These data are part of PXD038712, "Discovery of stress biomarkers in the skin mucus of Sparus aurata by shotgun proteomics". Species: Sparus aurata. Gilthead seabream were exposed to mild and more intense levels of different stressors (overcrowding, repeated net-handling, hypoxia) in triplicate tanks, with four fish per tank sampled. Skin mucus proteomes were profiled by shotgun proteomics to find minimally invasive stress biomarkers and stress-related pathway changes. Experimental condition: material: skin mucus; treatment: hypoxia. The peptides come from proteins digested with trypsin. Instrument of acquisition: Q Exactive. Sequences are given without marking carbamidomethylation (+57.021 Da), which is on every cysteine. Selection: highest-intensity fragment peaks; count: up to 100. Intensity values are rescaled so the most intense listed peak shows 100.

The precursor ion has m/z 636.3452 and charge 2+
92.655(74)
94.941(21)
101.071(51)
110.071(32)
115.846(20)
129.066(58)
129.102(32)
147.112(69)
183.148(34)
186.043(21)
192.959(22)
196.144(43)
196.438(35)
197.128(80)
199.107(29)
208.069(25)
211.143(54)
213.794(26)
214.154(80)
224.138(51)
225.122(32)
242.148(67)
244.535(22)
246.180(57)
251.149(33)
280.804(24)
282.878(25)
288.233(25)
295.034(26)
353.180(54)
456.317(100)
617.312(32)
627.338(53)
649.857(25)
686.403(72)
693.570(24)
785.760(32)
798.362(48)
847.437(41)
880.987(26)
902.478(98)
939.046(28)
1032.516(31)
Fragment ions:
101.071  a1
129.102  y1-H2O
147.112  y1
183.148  int(PI-CO)
211.143  int(PI)
214.154  a2
224.138  b2-H2O
225.122  b2-NH3
242.148  b2
246.180  y2
353.180  b3-NH3
456.317  y4
627.338  precursor-H2O^2+
686.403  y6
798.362  b7-H2O
902.478  y8
Possible identities: {"QLQSETEPIVK": "99%"}
Modifications: none
Formula: C55H94N14O20
Theoretical neutral mass: 1270.6769 Da
Mass error: -0.8 ppm
Explained intensity: 52%
Backbone bonds with an ion: 6 of 10
Measured neutral mass: 1270.676 Da